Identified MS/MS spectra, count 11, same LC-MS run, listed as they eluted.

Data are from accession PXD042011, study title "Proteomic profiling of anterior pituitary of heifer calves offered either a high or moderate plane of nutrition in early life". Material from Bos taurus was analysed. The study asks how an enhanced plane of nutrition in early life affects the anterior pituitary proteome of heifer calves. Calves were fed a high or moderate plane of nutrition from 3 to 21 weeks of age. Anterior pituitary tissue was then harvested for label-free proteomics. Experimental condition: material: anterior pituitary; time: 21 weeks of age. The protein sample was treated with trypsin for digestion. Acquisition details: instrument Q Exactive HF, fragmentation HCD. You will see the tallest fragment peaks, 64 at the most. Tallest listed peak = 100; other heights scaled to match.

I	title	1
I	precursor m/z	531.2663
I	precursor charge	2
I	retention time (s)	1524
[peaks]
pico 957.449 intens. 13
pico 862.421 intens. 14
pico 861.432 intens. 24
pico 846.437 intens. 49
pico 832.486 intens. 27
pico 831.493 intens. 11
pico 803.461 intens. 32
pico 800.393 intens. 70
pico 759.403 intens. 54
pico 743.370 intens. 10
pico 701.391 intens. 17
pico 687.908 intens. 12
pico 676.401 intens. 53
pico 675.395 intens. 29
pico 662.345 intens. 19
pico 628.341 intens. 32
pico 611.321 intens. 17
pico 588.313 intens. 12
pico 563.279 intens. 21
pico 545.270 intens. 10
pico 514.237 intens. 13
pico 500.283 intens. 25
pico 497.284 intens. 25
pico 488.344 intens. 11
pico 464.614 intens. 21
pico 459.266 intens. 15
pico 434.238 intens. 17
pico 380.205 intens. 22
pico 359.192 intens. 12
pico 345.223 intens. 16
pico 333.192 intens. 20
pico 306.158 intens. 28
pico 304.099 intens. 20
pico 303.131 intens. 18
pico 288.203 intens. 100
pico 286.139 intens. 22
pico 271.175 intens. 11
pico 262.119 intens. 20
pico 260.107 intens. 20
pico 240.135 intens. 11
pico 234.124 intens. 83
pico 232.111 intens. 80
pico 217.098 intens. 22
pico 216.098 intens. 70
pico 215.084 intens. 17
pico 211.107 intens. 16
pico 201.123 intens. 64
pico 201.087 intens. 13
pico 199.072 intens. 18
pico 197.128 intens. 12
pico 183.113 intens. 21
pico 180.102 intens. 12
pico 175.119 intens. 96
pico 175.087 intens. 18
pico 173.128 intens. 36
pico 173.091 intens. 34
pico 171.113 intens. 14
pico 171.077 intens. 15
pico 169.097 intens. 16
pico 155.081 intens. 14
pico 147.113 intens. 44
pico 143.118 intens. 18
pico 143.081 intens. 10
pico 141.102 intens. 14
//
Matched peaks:
y_1: 147.113
y_2: 333.192
y_3: 434.238
y_4: 563.279
y_5: 662.345
y_6: 759.403
y_6++: 380.205
y_7: 846.437
b_2: 216.098
b_3: 303.131
y_4-H2O: 545.270
b_2-NH3: 199.072
Ranked matches:
#1 TNSPVETWK (confidence 99%)
Mods: none; Formula: C47H72N12O16

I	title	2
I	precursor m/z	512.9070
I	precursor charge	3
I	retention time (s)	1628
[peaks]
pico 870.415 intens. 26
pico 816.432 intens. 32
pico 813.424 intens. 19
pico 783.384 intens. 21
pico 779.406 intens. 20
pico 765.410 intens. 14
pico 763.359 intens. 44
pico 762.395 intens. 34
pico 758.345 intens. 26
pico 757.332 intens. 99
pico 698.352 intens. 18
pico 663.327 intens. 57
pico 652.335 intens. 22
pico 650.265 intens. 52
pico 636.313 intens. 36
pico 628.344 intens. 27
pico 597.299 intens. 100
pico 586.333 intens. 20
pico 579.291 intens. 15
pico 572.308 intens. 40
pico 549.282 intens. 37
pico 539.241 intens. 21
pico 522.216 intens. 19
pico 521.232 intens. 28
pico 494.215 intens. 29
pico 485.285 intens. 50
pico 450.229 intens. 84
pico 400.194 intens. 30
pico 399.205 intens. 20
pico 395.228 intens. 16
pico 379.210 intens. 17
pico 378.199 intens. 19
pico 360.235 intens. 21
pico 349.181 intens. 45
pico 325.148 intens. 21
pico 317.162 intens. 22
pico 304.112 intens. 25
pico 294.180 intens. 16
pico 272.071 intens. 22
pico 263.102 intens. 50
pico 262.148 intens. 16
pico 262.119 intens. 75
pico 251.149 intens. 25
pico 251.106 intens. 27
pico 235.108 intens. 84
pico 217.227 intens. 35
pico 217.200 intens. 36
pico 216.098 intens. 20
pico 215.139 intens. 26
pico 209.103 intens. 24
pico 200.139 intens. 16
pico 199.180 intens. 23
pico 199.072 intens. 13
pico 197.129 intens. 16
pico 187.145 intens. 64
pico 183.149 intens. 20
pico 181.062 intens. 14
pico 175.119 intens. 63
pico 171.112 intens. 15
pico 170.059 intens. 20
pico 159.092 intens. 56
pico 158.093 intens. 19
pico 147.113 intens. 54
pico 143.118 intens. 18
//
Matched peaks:
y_1: 175.119
y_2: 262.148
y_3: 349.181
y_4: 450.229
y_5: 597.299
y_6: 757.332
y_7: 870.415
b_4: 539.241
y_1-NH3: 158.093
y_5-H2O: 579.291
b_2-NH3: 272.071
b_4-H2O: 521.232
b_4-NH3: 522.216
b_5-NH3: 650.265
b_5-H2O++: 325.148
b_6-NH3: 763.359
LHQ internal: 379.210
Ranked matches:
#1 QC[Carbamidomethyl]LHQIC[Carbamidomethyl]FTSSR (confidence 99%)
Mods: carbamidomethylation on C2 and carbamidomethylation on C7; Formula: C63H101N21O20S2

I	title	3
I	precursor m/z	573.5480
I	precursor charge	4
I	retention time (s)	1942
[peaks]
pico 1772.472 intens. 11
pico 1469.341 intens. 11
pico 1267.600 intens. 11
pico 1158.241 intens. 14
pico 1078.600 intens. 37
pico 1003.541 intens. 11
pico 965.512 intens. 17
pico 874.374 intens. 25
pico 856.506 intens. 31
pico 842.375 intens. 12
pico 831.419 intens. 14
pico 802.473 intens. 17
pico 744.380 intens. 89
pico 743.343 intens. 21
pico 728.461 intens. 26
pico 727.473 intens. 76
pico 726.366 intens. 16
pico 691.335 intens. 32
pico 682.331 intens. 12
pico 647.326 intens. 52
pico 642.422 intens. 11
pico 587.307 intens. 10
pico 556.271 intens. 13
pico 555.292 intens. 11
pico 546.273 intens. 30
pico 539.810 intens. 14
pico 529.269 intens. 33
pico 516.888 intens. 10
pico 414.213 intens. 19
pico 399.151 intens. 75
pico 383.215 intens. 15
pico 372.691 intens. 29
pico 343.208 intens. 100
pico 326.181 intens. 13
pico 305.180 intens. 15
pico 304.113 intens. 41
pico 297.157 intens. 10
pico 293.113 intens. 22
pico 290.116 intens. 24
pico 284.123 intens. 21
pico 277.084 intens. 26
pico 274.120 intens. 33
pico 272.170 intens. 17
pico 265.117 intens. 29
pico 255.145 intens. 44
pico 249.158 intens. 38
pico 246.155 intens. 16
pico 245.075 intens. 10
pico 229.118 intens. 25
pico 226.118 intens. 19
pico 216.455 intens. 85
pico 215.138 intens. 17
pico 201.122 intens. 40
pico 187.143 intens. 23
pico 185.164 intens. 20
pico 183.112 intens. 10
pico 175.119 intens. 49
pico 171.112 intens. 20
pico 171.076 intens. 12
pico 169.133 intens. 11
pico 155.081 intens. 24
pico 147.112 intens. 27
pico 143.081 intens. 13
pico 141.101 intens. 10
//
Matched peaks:
y_1: 175.119
y_2: 246.155
y_3: 383.215
y_4: 546.273
y_5: 647.326
y_6: 744.380
y_6++: 372.691
b_3: 414.213
b_9: 1078.600
b_9++: 539.810
y_6-H2O: 726.366
a_2: 249.158
PGE internal: 284.123
PQA internal: 297.157
PGED internal: 399.151
Ranked matches:
#1 YLHVRPQALPGEDAPTYHAR (confidence 90%)
Mods: none; Formula: C103H155N31O29

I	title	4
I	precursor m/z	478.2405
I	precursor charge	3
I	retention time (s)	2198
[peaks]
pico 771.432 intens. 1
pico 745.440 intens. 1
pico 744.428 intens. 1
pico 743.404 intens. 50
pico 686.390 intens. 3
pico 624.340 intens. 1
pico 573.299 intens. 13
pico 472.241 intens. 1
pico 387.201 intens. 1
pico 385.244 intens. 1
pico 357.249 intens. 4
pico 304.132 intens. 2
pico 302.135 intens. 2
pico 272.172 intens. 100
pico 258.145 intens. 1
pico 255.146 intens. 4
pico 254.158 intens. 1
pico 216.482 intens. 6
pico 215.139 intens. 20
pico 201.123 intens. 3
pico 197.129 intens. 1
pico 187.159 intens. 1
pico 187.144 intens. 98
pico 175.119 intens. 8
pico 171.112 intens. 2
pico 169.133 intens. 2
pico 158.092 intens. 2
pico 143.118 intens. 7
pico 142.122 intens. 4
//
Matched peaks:
y_1: 175.119
y_2: 272.172
y_3: 387.201
b_2: 201.123
b_3: 258.145
y_1-NH3: 158.092
y_2-NH3: 255.146
prec-H2O+++: 472.241
Ranked matches:
#1 ISGASELGPFSDPR (confidence 90%)
Mods: none; Formula: C62H97N17O22

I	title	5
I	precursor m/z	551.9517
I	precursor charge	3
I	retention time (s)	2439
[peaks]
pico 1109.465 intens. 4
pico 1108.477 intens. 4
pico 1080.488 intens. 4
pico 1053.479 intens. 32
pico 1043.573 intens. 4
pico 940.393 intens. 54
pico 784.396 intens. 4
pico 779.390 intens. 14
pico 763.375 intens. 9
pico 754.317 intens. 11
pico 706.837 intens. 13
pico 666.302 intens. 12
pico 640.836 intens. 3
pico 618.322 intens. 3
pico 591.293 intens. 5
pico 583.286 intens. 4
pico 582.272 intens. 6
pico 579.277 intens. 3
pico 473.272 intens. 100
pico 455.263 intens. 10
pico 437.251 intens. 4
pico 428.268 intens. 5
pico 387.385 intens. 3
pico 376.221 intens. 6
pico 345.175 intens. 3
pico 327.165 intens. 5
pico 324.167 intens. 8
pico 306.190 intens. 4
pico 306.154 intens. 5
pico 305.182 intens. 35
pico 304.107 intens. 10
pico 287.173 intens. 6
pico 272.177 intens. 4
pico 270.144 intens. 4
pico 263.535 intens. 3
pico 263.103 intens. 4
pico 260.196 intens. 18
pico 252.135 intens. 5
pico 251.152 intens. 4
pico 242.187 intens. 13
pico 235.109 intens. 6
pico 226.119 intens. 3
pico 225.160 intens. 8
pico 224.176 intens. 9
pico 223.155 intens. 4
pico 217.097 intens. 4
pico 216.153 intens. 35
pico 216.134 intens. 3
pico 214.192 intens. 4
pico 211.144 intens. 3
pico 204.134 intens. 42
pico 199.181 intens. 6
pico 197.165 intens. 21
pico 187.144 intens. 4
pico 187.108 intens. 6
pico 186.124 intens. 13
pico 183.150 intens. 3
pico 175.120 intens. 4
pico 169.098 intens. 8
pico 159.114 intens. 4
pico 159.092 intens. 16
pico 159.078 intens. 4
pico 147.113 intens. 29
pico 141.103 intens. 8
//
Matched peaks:
y_1: 147.113
y_2: 204.134
y_3: 305.182
y_4: 376.221
y_5: 473.272
y_12++: 706.837
y_13++: 763.375
b_2: 242.187
b_3: 428.268
b_9++: 591.293
y_2-H2O: 186.124
y_2-NH3: 187.108
y_3-H2O: 287.173
y_5-H2O: 455.263
b_2-H2O: 224.176
b_2-NH3: 225.160
b_5-NH3: 583.286
a_2: 214.192
PA-CO internal: 141.103
TG internal: 159.078
PA internal: 169.098
FD-CO internal: 235.109
PAT-H2O internal: 252.135
FD internal: 263.103
PAT internal: 270.144
PATG internal: 327.165
DRYF internal: 582.272
immonium W: 159.092
Ranked matches:
#1 KLWGDRYFDPATGK (confidence 99%)
Mods: none; Formula: C77H112N20O21

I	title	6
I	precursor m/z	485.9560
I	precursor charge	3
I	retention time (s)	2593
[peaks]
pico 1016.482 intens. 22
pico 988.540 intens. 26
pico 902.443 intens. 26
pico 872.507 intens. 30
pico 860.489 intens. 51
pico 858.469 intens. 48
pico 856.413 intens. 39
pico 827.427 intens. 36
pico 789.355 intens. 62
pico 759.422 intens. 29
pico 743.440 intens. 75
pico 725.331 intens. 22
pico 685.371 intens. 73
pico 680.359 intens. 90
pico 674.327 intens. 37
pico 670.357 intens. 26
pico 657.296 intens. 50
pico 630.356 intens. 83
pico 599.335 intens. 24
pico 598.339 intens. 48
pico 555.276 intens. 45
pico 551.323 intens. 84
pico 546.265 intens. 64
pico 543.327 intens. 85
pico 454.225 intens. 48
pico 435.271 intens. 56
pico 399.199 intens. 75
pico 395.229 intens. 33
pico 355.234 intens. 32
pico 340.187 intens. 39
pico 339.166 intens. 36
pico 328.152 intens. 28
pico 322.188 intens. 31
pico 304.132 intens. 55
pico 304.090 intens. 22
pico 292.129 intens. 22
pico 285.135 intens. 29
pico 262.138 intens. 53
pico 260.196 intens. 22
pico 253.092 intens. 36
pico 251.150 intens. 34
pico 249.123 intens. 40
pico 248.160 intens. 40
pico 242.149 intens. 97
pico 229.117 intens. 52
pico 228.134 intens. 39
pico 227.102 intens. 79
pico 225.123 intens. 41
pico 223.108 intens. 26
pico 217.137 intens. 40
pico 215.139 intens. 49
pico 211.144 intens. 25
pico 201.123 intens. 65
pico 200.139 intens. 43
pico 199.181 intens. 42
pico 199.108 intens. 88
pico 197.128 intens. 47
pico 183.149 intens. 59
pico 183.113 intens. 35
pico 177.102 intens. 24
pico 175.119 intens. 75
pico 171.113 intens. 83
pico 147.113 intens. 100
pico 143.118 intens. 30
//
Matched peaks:
y_1: 147.113
y_7: 860.489
y_8: 988.540
y_9++: 551.323
b_2: 242.149
b_3: 355.234
b_2-NH3: 225.123
Ranked matches:
#1 IQLLQSLQEQKK (confidence 90%)
Mods: none; Formula: C64H114N18O20
Probable second peptide in the scan: TPELNLDQFHDK/3 at m/z 486.24, with b_2 199.108, y_2 262.138, b_3 328.152, y_3 399.199, y_4 546.265, b_5 555.276, y_5 674.327, y_6 789.355, y_7 902.443, y_8 1016.482

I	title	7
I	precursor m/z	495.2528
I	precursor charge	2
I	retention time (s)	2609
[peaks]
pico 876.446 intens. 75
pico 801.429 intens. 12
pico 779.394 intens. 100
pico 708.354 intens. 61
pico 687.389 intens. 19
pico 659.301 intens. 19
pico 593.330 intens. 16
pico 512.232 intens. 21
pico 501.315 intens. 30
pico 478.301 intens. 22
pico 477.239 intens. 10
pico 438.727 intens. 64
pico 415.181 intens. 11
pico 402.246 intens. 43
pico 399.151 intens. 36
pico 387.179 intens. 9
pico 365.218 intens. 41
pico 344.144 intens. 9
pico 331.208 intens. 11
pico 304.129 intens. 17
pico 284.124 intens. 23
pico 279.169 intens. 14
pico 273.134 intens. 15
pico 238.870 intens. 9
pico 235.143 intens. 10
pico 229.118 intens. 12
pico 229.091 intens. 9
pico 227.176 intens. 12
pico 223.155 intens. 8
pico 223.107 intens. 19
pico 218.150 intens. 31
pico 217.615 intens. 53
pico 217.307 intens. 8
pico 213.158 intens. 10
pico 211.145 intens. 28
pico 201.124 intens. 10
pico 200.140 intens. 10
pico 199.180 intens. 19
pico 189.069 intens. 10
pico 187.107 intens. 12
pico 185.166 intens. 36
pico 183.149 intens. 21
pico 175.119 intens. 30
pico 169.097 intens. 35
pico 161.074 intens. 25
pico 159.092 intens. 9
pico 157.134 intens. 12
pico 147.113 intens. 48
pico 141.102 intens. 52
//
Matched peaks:
y_1: 175.119
y_3: 331.208
y_4: 402.246
y_5: 501.315
y_6: 687.389
y_7: 801.429
b_2: 189.069
b_6: 659.301
a_2: 161.074
immonium W: 159.092
Ranked matches:
#1 GMNWVAGVR (confidence 99%)
Mods: none; Formula: C43H68N14O11S

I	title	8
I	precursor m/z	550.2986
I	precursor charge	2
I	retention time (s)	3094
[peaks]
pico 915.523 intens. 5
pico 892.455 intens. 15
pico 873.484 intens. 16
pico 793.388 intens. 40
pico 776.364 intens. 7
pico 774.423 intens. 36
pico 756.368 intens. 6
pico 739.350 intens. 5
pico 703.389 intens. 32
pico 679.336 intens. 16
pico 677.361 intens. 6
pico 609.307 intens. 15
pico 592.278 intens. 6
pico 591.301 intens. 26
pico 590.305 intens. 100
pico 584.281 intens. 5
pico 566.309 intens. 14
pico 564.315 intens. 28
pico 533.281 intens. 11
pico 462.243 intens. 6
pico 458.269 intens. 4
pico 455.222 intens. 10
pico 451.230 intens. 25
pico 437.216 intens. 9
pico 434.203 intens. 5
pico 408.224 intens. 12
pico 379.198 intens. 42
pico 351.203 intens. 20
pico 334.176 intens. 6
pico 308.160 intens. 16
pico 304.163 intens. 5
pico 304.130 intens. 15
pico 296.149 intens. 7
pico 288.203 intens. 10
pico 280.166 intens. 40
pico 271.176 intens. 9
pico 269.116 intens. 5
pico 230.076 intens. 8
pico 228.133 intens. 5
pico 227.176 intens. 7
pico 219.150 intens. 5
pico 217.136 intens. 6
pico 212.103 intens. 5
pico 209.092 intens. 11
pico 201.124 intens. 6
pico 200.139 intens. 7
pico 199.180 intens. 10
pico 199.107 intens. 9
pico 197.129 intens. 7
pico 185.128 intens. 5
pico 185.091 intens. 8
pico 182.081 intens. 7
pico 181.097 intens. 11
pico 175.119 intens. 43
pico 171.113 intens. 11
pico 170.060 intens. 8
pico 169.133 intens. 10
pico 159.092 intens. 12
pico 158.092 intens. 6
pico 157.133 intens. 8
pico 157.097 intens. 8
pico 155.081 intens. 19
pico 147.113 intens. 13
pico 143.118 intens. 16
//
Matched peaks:
y_1: 175.119
y_3: 462.243
y_4: 533.281
y_5: 590.305
y_6: 703.389
y_7: 774.423
y_8: 873.484
y_1-NH3: 158.092
b_2-H2O: 209.092
b_3-H2O: 308.160
b_4-H2O: 379.198
a_2: 199.107
immonium W: 159.092
Ranked matches:
#1 EPVALGAWTR (confidence 99%)
Mods: none; Formula: C50H78N14O14

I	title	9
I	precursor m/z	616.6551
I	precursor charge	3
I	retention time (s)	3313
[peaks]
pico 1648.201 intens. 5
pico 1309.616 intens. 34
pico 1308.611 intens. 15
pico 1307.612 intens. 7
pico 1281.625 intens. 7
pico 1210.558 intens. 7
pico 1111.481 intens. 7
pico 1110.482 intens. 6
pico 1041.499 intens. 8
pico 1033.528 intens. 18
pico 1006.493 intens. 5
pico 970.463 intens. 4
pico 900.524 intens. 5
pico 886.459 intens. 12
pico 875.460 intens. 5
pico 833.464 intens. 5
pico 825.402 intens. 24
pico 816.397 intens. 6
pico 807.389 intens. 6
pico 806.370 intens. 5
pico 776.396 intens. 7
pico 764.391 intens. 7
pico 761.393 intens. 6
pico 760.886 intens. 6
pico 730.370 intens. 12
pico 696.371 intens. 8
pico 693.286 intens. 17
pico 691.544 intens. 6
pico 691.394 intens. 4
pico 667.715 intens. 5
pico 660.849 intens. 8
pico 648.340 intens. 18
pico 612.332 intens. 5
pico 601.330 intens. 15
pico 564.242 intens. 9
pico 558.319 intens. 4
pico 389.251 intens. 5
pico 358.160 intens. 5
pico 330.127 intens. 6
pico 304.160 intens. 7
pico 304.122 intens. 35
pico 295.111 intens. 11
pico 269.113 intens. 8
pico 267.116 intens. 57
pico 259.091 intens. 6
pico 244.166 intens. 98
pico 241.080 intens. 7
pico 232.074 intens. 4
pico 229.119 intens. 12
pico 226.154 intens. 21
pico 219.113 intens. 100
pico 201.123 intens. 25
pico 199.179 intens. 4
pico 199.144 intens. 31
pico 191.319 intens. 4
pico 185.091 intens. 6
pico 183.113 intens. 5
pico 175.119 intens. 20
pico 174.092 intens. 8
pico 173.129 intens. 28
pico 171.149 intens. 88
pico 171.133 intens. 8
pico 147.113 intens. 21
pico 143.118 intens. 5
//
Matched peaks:
y_1: 175.119
y_5: 648.340
y_10++: 612.332
y_11++: 660.849
y_12++: 696.371
y_13++: 760.886
y_14++: 825.402
b_2: 199.144
y_8-NH3: 1006.493
y_14-H2O++: 816.397
a_2: 171.149
EEA internal: 330.127
VEE internal: 358.160
y_13++ isotope: 761.393
Ranked matches:
#1 VVEEAPSIFLDSETRR (confidence 90%)
Mods: none; Formula: C80H130N22O28
Probable second peptide in the scan: TVFGVEPDLTR/2 at m/z 617.33, with b_2 201.123, y_3 389.251, y_5 601.330, y_6 730.370, y_8 886.459, y_9 1033.528

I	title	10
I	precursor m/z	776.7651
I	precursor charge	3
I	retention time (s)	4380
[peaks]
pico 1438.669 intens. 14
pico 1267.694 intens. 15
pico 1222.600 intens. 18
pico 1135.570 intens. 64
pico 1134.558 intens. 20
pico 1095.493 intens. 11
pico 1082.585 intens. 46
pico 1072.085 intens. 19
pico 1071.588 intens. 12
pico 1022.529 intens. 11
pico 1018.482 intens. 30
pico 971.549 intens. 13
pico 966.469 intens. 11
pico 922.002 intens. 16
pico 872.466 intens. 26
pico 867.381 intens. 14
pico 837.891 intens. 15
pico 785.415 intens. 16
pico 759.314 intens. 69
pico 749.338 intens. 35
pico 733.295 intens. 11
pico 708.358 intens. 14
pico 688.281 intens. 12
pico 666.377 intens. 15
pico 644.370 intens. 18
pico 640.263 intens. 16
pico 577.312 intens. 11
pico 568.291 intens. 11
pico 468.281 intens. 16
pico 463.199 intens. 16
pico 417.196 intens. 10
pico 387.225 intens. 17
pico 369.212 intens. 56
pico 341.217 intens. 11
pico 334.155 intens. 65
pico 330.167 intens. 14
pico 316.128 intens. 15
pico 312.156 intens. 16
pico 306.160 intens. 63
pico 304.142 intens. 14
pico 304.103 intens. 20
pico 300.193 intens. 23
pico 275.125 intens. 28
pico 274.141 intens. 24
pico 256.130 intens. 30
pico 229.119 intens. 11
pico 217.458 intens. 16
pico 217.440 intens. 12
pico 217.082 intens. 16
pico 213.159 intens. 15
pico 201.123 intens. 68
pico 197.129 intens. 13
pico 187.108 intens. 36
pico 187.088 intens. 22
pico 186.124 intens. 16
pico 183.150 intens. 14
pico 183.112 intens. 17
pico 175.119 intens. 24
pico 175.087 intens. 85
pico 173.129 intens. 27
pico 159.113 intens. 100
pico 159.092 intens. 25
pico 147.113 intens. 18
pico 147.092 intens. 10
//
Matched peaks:
y_1: 147.113
y_7: 785.415
y_10: 1082.585
y_12: 1267.694
y_16++: 872.466
y_17++: 922.002
y_18++: 971.549
y_20++: 1071.588
b_2: 187.108
b_3: 274.141
b_4: 387.225
b_3-H2O: 256.130
b_4-H2O: 369.212
b_5-H2O: 468.281
a_2: 159.113
VSL internal: 300.193
LTD-H2O internal: 312.156
LTD internal: 330.167
y_20++ isotope: 1072.085
Ranked matches:
#1 SVSLVVFLTDGKPTVGETHTLK (confidence 90%)
Mods: none; Formula: C105H174N26O33

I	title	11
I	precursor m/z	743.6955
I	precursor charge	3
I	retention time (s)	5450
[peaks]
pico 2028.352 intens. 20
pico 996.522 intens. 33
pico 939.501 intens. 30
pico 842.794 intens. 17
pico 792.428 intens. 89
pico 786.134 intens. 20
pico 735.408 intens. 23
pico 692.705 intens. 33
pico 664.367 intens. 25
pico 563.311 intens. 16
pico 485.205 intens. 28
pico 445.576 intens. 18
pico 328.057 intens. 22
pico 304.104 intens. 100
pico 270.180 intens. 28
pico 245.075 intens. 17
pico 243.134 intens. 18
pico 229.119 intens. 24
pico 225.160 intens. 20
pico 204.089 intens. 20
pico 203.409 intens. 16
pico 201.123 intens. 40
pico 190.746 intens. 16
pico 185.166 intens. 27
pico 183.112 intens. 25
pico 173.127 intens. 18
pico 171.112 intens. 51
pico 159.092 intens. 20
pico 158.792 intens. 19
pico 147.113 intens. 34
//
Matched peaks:
y_1: 147.113
y_5: 563.311
y_6: 664.367
y_7: 735.408
y_8: 792.428
y_9: 939.501
y_10: 996.522
b_2: 201.123
b_2-H2O: 183.112
a_2: 173.127
LE internal: 243.134
ED internal: 245.075
immonium W: 159.092
Ranked matches:
#1 LSATSTWLEDEGFGATTAMLK (confidence 90%)
Mods: none; Formula: C98H153N23O34S